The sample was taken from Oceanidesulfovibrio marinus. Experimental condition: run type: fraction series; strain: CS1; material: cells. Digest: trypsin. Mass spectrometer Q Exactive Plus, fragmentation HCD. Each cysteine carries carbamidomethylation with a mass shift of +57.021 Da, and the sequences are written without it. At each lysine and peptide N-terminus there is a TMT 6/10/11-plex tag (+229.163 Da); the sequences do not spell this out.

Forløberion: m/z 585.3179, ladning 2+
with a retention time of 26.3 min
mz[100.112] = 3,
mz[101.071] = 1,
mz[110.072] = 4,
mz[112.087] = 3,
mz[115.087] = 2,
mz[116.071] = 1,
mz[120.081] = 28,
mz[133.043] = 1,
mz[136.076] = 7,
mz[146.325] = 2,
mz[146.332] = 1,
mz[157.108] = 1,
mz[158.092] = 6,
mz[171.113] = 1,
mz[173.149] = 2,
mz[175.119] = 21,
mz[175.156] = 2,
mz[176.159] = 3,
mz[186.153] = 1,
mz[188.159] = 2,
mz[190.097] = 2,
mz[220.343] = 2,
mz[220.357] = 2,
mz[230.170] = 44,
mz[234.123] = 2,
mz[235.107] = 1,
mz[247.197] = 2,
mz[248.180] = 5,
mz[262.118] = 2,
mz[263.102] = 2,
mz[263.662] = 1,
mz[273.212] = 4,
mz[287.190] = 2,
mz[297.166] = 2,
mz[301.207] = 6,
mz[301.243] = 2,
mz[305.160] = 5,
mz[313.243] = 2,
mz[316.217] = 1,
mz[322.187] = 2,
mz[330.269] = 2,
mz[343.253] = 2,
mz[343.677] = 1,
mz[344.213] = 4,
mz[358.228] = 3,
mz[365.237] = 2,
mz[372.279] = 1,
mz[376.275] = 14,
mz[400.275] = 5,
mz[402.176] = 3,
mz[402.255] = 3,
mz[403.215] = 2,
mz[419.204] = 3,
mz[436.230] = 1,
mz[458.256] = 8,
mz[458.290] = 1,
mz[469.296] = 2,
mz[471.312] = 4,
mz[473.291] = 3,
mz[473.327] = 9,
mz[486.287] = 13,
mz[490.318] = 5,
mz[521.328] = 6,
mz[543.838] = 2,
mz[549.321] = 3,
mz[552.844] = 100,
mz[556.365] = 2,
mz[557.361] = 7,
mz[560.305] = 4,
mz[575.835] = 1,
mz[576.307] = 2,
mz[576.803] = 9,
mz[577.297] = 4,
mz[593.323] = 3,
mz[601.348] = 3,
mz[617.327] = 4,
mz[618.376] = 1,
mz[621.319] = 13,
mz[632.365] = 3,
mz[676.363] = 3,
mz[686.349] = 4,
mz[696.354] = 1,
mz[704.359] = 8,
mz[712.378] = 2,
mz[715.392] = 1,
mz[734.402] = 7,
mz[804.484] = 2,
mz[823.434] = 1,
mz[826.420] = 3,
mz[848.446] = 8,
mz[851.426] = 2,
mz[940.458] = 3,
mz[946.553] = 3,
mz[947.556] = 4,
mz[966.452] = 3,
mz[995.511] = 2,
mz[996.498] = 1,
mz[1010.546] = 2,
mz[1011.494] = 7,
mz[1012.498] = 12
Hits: {"NNYINFR": "very high"}
Formula: C50[13C]4H81N14[15N]O14; Precursor error: +1.8 ppm; Cleavages seen: 6 of 6; Measured neutral mass: 1168.621 Da; Residues the ladder does not order: none
Peak assignments: {"R-NH3 immonium": 112.087, "F immonium": 120.081, "Y immonium": 136.076, "y1-H2O": 157.108, "y1-NH3": 158.092, "y1": 175.119, "cleaved tag": 230.170, "y2-NH3": 305.160, "a1": 316.217, "y2": 322.187, "b1": 344.213, "y3-NH3": 419.204, "y3": 436.230, "b2": 458.256, "precursor-H2O++": 576.307, "precursor-NH3++": 576.803, "a3": 593.323, "b3": 621.319, "y5": 712.378, "b4": 734.402, "y6": 826.420, "b5": 848.446, "b6": 995.511}